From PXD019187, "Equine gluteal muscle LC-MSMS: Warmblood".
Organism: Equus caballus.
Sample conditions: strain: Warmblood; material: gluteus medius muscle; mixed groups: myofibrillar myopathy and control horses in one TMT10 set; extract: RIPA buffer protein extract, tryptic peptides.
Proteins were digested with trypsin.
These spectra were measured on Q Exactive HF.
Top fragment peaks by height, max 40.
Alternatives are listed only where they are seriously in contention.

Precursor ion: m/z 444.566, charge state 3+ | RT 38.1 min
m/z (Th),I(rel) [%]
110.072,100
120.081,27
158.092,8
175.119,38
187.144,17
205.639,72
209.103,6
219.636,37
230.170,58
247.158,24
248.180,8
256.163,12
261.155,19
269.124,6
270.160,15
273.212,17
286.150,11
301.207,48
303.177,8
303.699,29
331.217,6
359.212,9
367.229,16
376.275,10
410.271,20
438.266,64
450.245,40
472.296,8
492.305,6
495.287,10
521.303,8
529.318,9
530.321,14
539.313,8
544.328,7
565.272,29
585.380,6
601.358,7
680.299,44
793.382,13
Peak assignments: 175.119 -> y1, 303.177 -> y2, 450.245 -> y3, 565.272 -> y4, 680.299 -> y5, 793.382 -> y6, 301.207 -> b1, 438.266 -> b2, 219.636 -> b2^2, 539.313 -> b3, 270.160 -> b3^2, 158.092 -> y1-NH3, 286.150 -> y2-NH3, 521.303 -> b3-H2O, 261.155 -> b3-H2O^2, 273.212 -> a1, 410.271 -> a2, 110.072 -> imm. H, 120.081 -> imm. F, 230.170 -> cleaved tag
Interpretation: (+229.16)-AHTLDDFQR
Probability correct: 99%
Modified residues: a TMT 6/10/11-plex tag on the N-terminus; Molecular formula: C55[13C]4H91N16[15N]O18; Theoretical neutral mass: 1330.6833 Da; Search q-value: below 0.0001; Source protein: Structural maintenance of chromosomes protein (SMC1A, A0A5F5PWV0); Protein positions: 108-116; Organism: Equus caballus; Order not fixed by the main ion series: none